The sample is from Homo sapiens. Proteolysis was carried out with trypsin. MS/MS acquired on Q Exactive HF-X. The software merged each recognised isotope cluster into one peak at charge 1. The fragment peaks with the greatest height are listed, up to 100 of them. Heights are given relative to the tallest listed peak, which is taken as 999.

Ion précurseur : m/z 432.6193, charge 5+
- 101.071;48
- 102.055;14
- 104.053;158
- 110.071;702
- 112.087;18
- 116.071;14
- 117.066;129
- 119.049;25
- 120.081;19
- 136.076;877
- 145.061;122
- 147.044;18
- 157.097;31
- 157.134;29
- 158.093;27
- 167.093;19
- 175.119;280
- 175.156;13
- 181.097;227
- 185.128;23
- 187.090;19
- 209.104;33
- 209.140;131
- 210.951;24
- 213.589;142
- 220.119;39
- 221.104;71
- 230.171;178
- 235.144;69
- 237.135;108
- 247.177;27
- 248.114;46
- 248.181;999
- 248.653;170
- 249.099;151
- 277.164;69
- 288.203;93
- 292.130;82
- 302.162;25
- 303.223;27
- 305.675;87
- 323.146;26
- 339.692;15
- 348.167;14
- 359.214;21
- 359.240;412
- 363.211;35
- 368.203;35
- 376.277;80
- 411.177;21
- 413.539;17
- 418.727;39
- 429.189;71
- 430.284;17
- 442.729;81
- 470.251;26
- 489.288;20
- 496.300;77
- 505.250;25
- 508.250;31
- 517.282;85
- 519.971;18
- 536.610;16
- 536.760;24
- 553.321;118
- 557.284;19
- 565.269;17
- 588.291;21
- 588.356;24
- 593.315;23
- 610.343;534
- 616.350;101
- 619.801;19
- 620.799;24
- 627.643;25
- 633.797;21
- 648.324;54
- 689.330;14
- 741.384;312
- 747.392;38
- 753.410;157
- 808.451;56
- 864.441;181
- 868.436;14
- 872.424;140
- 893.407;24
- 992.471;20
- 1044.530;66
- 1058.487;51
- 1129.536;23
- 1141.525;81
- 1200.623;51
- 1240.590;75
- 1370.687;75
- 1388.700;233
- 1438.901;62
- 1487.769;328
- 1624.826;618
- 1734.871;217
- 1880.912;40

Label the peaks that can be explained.
  136.08 immonium Y
  110.07 immonium H
  610.34 y6
  359.24 y3
  741.38 y7
  175.12 y1
  230.17 whole tag
  248.65 y4^2
  104.05 immonium M
  872.42 y8
  209.14 internal HV-CO
  553.32 y5
  237.14 internal HV
  288.20 y2
  305.68 y6^2
  292.13 internal YQ
  442.73 b6-NH3^2
  1141.53 y11-H2O
  496.30 y4
  1240.59 y12-H2O
  429.19 internal YQH
  277.16 y5^2
  1058.49 y10
  101.07 immonium Q
  747.39 b5-NH3
  209.10 internal HA
  157.10 internal GV
  157.13 internal AI-CO
  158.09 y1-NH3
  323.15 internal GGHA
  620.80 y12-H2O^2
  185.13 internal AI
  593.32 y6-NH3
  112.09 immonium R-NH3
  689.33 y13-H2O^2
  102.06 immonium E

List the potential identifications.
(tmt)-SGVYQHVTGEMMGGHAIR
Estimated probability: 0.99

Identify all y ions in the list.
y1, y2, y3, y4, y5, y6, y7, y8 and y10.

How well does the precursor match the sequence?
The calculated m/z comes out at 432.6196, for an error of -0.6 ppm.

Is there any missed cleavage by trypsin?
There are none.

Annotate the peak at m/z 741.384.
The ion at m/z 741.384 is y7, corresponding to the last 7 residues (MGGHAIR), charge 1+.